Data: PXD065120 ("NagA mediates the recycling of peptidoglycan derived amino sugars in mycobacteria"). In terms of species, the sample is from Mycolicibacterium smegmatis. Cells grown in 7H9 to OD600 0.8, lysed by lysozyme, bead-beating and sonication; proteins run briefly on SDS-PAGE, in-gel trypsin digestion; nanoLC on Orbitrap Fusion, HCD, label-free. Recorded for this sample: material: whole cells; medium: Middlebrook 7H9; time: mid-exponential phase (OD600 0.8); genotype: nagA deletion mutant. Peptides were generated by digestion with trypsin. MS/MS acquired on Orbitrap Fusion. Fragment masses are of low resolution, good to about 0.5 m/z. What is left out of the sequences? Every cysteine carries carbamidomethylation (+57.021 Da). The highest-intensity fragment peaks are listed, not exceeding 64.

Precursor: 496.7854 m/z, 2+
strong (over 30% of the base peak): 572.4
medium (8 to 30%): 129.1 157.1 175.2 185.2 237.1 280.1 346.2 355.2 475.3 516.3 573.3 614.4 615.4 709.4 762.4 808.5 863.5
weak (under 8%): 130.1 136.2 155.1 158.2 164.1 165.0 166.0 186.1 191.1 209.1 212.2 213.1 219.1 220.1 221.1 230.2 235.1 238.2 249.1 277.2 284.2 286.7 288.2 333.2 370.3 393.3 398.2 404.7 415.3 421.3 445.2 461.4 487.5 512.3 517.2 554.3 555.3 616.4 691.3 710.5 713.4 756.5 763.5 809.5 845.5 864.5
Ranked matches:
- AIVHPGGSVR, probability 99%
Modifications: none
Molecular formula: C43H73N15O12
Theoretical neutral mass: 991.5563 Da
Bonds covered: 5 of 9
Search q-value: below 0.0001
Protein: Bifunctional purine biosynthesis protein PurH (purH, I7GFE4)
Residues: 493-502
Taxon: Mycolicibacterium smegmatis
Stretches of unproven order: A1-I2, G6-V9
Assignments: 157.1 (y1-H2O or a2) | 175.2 (y1) | 185.2 (b2) | 284.2 (b3) | 286.7 (y6++) | 346.2 (y7-H2O++) | 355.2 (y7++) | 393.3 (a4) | 404.7 (y8++) | 421.3 (b4) | 475.3 (y5) | 555.3 (y6-NH3) | 572.4 (y6) | 573.3 (y6 M+1) | 614.4 (b7-H2O) | 709.4 (y7) | 710.5 (y7 M+1) | 808.5 (y8) | 809.5 (y8 M+1)